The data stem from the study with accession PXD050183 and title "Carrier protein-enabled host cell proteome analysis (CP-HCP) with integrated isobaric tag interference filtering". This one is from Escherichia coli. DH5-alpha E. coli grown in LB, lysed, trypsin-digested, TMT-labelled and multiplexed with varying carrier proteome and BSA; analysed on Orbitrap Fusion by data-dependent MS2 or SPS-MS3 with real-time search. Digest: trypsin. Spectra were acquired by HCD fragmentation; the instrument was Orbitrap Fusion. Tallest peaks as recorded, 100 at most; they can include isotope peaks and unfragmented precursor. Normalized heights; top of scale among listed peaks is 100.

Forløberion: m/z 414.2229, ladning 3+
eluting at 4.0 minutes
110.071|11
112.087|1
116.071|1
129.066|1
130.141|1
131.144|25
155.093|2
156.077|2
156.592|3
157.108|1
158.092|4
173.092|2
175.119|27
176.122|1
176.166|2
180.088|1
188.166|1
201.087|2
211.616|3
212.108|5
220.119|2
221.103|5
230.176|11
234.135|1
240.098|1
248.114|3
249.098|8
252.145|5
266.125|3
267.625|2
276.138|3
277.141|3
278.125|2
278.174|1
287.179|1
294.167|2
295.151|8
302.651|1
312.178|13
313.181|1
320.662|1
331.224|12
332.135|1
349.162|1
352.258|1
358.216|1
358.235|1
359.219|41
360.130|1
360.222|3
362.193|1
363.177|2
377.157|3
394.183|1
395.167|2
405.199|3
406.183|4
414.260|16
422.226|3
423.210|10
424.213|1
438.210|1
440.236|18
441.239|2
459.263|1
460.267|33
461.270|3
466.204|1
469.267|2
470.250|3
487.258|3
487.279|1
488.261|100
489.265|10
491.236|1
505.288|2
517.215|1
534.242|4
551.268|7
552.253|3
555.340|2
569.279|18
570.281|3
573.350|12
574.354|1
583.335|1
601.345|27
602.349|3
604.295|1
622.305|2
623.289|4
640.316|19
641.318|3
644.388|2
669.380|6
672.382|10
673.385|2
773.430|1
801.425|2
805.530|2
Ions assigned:
mz,ion
175.119,y1
312.178,y2
156.592,y2(2+)
440.236,y3
569.279,y4
640.316,y5
320.662,y5(2+)
601.345,b3
672.382,b4
801.425,b5
157.108,y1-18
158.092,y1-17
294.167,y2-18
295.151,y2-17
422.226,y3-18
423.210,y3-17
212.108,y3-17(2+)
551.268,y4-18
552.253,y4-17
276.138,y4-18(2+)
622.305,y5-18
623.289,y5-17
470.250,b2-18
173.092,internal AE-28
201.087,internal AE
266.125,internal QH
377.157,internal EQH-18
395.167,internal EQH
466.204,internal AEQH
110.071,immonium H
112.087,immonium R-17
130.141,reporter
131.144,reporter
176.122,y1 isotope
313.181,y2 isotope
424.213,y3-17 isotope
441.239,y3 isotope
570.281,y4 isotope
602.349,b3 isotope
641.318,y5 isotope
673.385,b4 isotope
Putative IDs:
- [TMT6plex]-EEIAEQHR [very high]
Elemental formula: C49[13C]4H86N15[15N]O18 | Calculated mass: 1239.6411 Da | Explained intensity: 43% | Species: Escherichia coli | Order taken from the database: E1-I3